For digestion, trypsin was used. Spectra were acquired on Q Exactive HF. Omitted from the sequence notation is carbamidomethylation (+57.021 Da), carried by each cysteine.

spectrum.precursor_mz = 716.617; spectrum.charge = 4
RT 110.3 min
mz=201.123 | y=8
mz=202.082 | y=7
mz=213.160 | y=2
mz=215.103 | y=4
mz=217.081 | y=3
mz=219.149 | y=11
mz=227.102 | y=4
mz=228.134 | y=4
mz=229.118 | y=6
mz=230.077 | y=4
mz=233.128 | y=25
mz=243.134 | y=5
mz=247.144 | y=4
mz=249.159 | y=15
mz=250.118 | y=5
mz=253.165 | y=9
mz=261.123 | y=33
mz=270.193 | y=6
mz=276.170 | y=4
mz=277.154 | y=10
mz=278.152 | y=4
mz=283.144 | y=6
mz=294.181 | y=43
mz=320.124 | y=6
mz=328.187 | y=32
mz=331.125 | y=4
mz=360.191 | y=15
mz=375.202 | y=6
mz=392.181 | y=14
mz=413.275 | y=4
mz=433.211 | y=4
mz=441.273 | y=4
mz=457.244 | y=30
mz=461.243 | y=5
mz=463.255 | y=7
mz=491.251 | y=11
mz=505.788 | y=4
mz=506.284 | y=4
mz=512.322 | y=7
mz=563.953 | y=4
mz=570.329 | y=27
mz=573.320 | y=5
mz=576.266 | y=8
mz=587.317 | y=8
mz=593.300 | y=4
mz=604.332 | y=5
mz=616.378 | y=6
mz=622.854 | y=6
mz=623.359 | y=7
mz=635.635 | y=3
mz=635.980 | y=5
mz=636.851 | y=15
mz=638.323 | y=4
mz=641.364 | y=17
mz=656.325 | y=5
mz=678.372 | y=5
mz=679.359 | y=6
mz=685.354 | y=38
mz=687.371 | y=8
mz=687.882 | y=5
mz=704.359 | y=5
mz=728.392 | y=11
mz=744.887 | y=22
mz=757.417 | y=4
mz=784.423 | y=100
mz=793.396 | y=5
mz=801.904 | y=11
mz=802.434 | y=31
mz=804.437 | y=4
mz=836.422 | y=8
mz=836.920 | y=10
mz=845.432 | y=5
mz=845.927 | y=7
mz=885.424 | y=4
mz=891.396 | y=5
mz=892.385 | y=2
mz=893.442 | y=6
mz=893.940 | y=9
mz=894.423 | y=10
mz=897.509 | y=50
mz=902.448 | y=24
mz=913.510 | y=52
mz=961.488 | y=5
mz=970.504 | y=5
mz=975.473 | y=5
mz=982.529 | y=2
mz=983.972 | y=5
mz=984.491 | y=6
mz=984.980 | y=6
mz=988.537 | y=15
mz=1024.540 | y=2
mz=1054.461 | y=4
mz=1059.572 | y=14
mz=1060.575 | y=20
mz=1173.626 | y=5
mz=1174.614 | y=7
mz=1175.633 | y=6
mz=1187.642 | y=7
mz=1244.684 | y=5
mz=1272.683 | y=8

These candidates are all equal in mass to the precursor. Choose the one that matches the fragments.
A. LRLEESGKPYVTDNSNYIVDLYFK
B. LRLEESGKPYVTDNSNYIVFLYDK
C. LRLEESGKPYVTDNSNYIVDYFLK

A

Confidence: 99%
Identified fragments: 201.123 -> VT internal, 202.082 -> NS internal, 213.160 -> IV internal, 215.103 -> VD internal, 217.081 -> ES internal, 229.118 -> DL internal, 230.077 -> DN internal, 233.128 -> PY-CO internal, 243.134 -> LE internal, 253.165 -> b2-NH3, 261.123 -> PY internal, 270.193 -> b2, 276.170 -> y2-H2O, 277.154 -> y2-NH3, 294.181 -> y2, 328.187 -> IVD internal, 331.125 -> TDN internal, 360.191 -> PYV internal, 392.181 -> DLY internal, 441.273 -> IVDL internal, 457.244 -> y3, 491.251 -> YIVD internal, 505.788 -> b9^2+, 512.322 -> b4, 563.953 -> b15^3+, 570.329 -> y4, 576.266 -> PYVTD internal, 587.317 -> b10^2+, 636.851 -> b11^2+, 641.364 -> b5, 656.325 -> b17^3+, 678.372 -> b12-H2O^2+, 685.354 -> y5, 687.371 -> b12^2+, 728.392 -> b6, 744.887 -> b13^2+, 784.423 -> y6, 793.396 -> b14-NH3^2+, 801.904 -> b14^2+, 836.422 -> b15-H2O^2+, 836.920 -> b15-NH3^2+, 845.432 -> b15^2+, 845.927 -> y14^2+, 893.442 -> b16-H2O^2+, 893.940 -> b16-NH3^2+, 897.509 -> y7, 902.448 -> b16^2+, 913.510 -> b8, 975.473 -> b17-NH3^2+, 983.972 -> b17^2+, 1060.575 -> y8, 1173.626 -> b10, 1174.614 -> y9, 1272.683 -> b11